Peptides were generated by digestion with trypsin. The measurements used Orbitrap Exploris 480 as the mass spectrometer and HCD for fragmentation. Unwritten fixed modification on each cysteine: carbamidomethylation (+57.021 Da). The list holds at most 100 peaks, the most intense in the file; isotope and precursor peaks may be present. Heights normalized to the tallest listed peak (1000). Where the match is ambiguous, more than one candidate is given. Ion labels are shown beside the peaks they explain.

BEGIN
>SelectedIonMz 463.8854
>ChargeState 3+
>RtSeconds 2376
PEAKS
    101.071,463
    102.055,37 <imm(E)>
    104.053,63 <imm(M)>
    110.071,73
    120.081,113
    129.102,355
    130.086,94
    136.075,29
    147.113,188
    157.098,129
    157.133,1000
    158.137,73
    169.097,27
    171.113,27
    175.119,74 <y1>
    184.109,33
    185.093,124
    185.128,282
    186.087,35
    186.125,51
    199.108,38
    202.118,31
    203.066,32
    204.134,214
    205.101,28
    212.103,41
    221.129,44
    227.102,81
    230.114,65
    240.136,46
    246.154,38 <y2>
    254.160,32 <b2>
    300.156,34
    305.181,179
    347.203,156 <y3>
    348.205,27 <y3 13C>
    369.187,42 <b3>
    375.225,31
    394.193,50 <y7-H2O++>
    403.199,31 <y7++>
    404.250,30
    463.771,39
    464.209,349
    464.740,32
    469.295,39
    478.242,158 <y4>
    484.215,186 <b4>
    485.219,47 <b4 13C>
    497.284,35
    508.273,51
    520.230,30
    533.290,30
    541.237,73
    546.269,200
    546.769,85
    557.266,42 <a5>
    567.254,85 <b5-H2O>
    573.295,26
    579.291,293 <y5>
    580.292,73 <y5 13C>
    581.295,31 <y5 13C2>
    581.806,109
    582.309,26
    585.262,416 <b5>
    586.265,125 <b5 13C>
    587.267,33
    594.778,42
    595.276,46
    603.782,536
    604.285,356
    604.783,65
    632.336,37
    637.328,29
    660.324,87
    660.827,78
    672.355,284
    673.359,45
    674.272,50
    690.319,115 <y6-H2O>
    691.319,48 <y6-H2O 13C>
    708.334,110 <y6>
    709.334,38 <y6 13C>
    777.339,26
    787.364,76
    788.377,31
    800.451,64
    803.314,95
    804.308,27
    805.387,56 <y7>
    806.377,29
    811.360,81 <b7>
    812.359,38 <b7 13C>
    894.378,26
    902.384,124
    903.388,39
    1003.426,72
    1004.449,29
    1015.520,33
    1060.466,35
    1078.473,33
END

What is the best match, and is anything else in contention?
RPDDTPETMTAR
Posterior probability: 0.99
Next best: none
Looks chimeric with: ALDSAERDEVTGK, charge 3, m/z 464.23; its peaks: 147.11 (y1), 185.13 (b2), 204.13 (y2), 300.16 (b3), 305.18 (y3), 404.25 (y4), 533.29 (y5), 587.27 (b6)